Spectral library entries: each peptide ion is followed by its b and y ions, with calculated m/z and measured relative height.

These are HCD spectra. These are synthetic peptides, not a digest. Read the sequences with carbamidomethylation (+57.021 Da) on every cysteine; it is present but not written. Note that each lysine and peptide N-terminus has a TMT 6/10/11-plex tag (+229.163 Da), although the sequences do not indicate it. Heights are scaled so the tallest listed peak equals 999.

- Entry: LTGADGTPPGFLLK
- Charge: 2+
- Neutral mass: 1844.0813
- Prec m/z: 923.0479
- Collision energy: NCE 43
#mass/charge | Height | annotation
343.254 | 849 | b_1
376.276 | 999 | y_1
444.302 | 400 | b_2
489.360 | 579 | y_2
500.823 | 80 | y_7++
501.323 | 420 | b_3
572.361 | 260 | b_4
602.444 | 300 | y_3
687.387 | 859 | b_5
744.409 | 480 | b_6
749.512 | 110 | y_4
806.534 | 190 | y_5
845.457 | 470 | b_7
903.586 | 420 | y_6
1000.639 | 639 | y_7
1096.584 | 30 | b_10
1101.687 | 30 | y_8
1158.708 | 70 | y_9
1243.652 | 40 | b_11
1273.735 | 20 | y_10

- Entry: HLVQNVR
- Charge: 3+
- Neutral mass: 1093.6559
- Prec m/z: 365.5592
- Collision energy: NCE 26
#mass/charge | Height | annotation
175.119 | 170 | y_1
184.118 | 120 | b_1++
240.660 | 160 | b_2++
274.187 | 60 | y_2
290.194 | 60 | b_3++
308.182 | 20 | y_5++
354.224 | 50 | b_4++
367.229 | 999 | b_1
388.230 | 270 | y_3
480.313 | 659 | b_2
516.289 | 919 | y_4
579.382 | 140 | b_3
615.357 | 220 | y_5
728.441 | 30 | y_6

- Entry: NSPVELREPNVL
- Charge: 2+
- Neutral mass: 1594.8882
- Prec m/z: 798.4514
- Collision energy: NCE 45
#mass/charge | Height | annotation
132.102 | 50 | y_1
231.170 | 90 | y_2
344.213 | 999 | b_1
345.213 | 80 | y_3
431.245 | 779 | b_2
442.266 | 160 | y_4
513.301 | 150 | b_7++
528.298 | 80 | b_3
627.366 | 619 | b_4
727.410 | 230 | y_6
756.409 | 859 | b_5
840.494 | 290 | y_7
869.493 | 150 | b_6
969.536 | 170 | y_8
1165.658 | 150 | y_10

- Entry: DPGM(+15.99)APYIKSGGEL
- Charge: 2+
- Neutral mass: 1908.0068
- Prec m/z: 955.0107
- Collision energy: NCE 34
#mass/charge | Height | annotation
345.197 | 999 | b_1
442.250 | 20 | b_2
499.271 | 50 | b_3
596.842 | 20 | y_9++
646.307 | 50 | b_4
717.344 | 40 | b_5
724.405 | 30 | b_9++
767.921 | 10 | b_10++
782.916 | 20 | y_13++
819.477 | 130 | y_6
889.463 | 20 | b_13++
932.561 | 50 | y_7
977.460 | 10 | b_7
1095.625 | 20 | y_8
1192.677 | 160 | y_9
1263.715 | 50 | y_10
1564.824 | 30 | y_13

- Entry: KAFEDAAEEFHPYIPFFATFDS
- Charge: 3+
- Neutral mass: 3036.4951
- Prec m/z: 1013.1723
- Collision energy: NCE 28
#mass/charge | Height | annotation
221.077 | 70 | y_2
368.145 | 80 | y_3
469.193 | 90 | y_4
525.305 | 120 | b_5++
540.230 | 40 | y_5
560.824 | 40 | b_6++
596.342 | 30 | b_7++
660.864 | 50 | b_8++
687.298 | 40 | y_6
725.385 | 90 | b_9++
798.919 | 150 | b_10++
867.449 | 420 | b_11++
915.975 | 40 | b_12++
931.420 | 210 | y_8
997.507 | 230 | b_13++
1049.603 | 30 | b_5
1054.049 | 999 | b_14++
1176.109 | 230 | b_16++
1249.643 | 180 | b_17++
1285.162 | 220 | b_18++
1304.620 | 40 | y_11
1335.686 | 90 | b_19++

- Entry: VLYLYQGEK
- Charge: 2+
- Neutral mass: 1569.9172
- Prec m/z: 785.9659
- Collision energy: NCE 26
#mass/charge | Height | annotation
329.239 | 999 | b_1
376.276 | 519 | y_1
442.323 | 759 | b_2
505.318 | 90 | y_2
562.340 | 529 | y_3
605.386 | 679 | b_3
690.398 | 400 | y_4
718.470 | 729 | b_4
853.462 | 769 | y_5
881.533 | 360 | b_5
966.546 | 609 | y_6
1009.592 | 330 | b_6
1066.613 | 60 | b_7
1129.609 | 689 | y_7
1195.656 | 290 | b_8
1242.693 | 919 | y_8

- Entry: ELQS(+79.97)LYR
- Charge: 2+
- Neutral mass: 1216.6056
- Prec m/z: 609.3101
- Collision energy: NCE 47
#mass/charge | Height | annotation
175.119 | 999 | y_1
338.182 | 110 | y_2
359.213 | 719 | b_1
451.266 | 80 | y_3
472.297 | 470 | b_2
600.355 | 210 | b_3

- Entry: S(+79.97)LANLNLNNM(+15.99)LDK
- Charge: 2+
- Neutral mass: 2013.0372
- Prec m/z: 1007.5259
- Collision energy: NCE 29
#mass/charge | Height | annotation
376.276 | 999 | y_1
397.169 | 260 | b_1
491.303 | 180 | y_2
510.253 | 40 | b_2
581.290 | 200 | b_3
604.387 | 100 | y_3
695.333 | 180 | b_4
751.422 | 50 | y_4
808.417 | 140 | b_5
865.465 | 80 | y_5
922.460 | 120 | b_6
979.508 | 150 | y_6
1035.544 | 60 | b_7
1092.592 | 80 | y_7
1149.587 | 40 | b_8
1206.635 | 110 | y_8
1263.630 | 20 | b_9
1319.719 | 50 | y_9
1433.762 | 60 | y_10
1504.799 | 40 | y_11
1617.883 | 30 | y_12
1638.776 | 40 | b_12

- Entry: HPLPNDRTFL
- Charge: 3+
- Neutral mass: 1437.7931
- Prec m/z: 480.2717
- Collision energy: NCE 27
#mass/charge | Height | annotation
132.102 | 30 | y_1
184.118 | 20 | b_1++
232.645 | 80 | b_2++
279.170 | 10 | y_2
289.187 | 240 | b_3++
367.229 | 669 | b_1
431.725 | 999 | y_7++
464.282 | 80 | b_2
536.319 | 30 | y_4
536.793 | 40 | y_9++
577.366 | 480 | b_3
580.822 | 10 | b_8++
651.346 | 50 | y_5
654.357 | 40 | b_9++
765.389 | 110 | y_6
862.442 | 899 | y_7

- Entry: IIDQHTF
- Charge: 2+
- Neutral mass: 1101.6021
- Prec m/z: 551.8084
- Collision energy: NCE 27
#mass/charge | Height | annotation
166.086 | 20 | y_1
267.134 | 200 | y_2
343.254 | 40 | b_1
404.193 | 60 | y_3
418.745 | 619 | b_5++
456.338 | 30 | b_2
469.269 | 999 | b_6++
532.251 | 130 | y_4
571.365 | 589 | b_3
699.424 | 490 | b_4
836.483 | 130 | b_5

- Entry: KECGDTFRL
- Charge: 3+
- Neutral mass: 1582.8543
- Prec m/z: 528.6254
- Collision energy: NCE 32
#mass/charge | Height | annotation
132.102 | 40 | y_1
288.203 | 20 | y_2
294.218 | 50 | b_1++
358.739 | 130 | b_2++
435.271 | 20 | y_3
438.754 | 50 | b_3++
467.265 | 30 | b_4++
524.779 | 999 | b_5++
536.319 | 360 | y_4
575.302 | 340 | b_6++
648.837 | 200 | b_7++
651.346 | 20 | y_5
708.367 | 30 | y_6
868.398 | 50 | y_7
997.441 | 30 | y_8

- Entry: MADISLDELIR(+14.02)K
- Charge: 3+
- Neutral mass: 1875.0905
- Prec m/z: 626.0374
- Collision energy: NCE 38
#mass/charge | Height | annotation
273.700 | 20 | y_2++
361.211 | 200 | b_1
376.276 | 440 | y_1
386.784 | 250 | y_4++
432.248 | 100 | b_2
451.305 | 999 | y_5++
508.819 | 40 | y_6++
546.393 | 20 | y_2
547.275 | 500 | b_3
565.361 | 30 | y_7++
608.877 | 90 | y_8++
660.359 | 210 | b_4
665.419 | 450 | y_9++
722.932 | 100 | y_10++
747.391 | 200 | b_5
750.918 | 40 | b_11++
758.451 | 230 | y_11++
772.561 | 10 | y_4
860.475 | 809 | b_6
901.603 | 40 | y_5
975.502 | 310 | b_7
1016.630 | 40 | y_6
1104.544 | 160 | b_8
1129.714 | 20 | y_7
1216.746 | 60 | y_8
1217.629 | 60 | b_9
1330.713 | 10 | b_10

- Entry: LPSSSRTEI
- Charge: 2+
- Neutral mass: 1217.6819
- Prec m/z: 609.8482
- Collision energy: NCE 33
#mass/charge | Height | annotation
132.102 | 20 | y_1
261.145 | 10 | y_2
343.254 | 999 | b_1
362.192 | 10 | y_3
429.256 | 140 | b_6++
438.725 | 30 | y_8++
479.780 | 40 | b_7++
518.293 | 10 | y_4
544.301 | 230 | b_8++
605.325 | 10 | y_5
614.371 | 40 | b_4
692.357 | 10 | y_6
701.403 | 30 | b_5
779.389 | 30 | y_7
876.442 | 709 | y_8

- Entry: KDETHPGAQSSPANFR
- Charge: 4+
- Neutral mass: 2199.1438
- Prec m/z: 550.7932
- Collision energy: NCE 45
#mass/charge | Height | annotation
175.119 | 500 | y_1
294.218 | 40 | b_1++
302.664 | 100 | y_5++
322.187 | 120 | y_2
351.731 | 709 | b_2++
357.206 | 70 | b_5+++
408.564 | 200 | b_7+++
416.252 | 719 | b_3++
432.243 | 50 | b_8+++
436.230 | 140 | y_3
466.776 | 849 | b_4++
507.267 | 280 | y_4
535.306 | 999 | b_5++
587.428 | 70 | b_1
604.320 | 679 | y_5
612.343 | 120 | b_7++
647.861 | 30 | b_8++
691.352 | 240 | y_6
702.455 | 150 | b_2
778.384 | 460 | y_7
831.498 | 190 | b_3
906.443 | 130 | y_8
932.545 | 160 | b_4
977.480 | 90 | y_9
1034.501 | 190 | y_10
1069.604 | 60 | b_5
1131.554 | 60 | y_11